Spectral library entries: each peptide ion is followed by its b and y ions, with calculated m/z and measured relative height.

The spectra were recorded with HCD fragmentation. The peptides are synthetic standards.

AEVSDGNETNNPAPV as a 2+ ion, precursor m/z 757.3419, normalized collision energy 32
201.087	10	b2
215.139	100	y2
286.176	2	y3
300.155	3	b3
383.229	3	y4
387.187	2	b4
802.321	3	b8
1017.412	2	b10
1131.455	6	b11
1299.545	2	b13

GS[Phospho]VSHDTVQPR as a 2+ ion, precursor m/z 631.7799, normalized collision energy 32
175.119	11	y1
272.172	34	y2
400.230	19	y3
426.720	67	y7++
470.236	61	y8++
499.299	12	y4
600.346	46	y5
715.373	100	y6
852.432	34	y7
939.464	45	y8

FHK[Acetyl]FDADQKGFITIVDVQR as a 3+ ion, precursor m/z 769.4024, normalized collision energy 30
175.119	15	y1
285.135	88	b2
303.178	6	y2
402.246	30	y3
455.240	55	b3
517.273	18	y4
602.309	6	b4
608.791	19	b10++
616.341	36	y5
638.375	14	y11++
682.325	20	b11++
702.404	14	y12++
717.336	12	b5
729.425	27	y6
738.867	12	b12++
788.373	16	b6
789.391	11	b13++
795.436	6	y14++
830.473	100	y7
845.933	6	b14++
895.467	4	b15++
903.400	36	b7
926.484	29	y16++
943.557	50	y8
1002.515	5	b17++
1011.536	54	y17++
1031.458	24	b8
1090.625	20	y9
1147.647	73	y10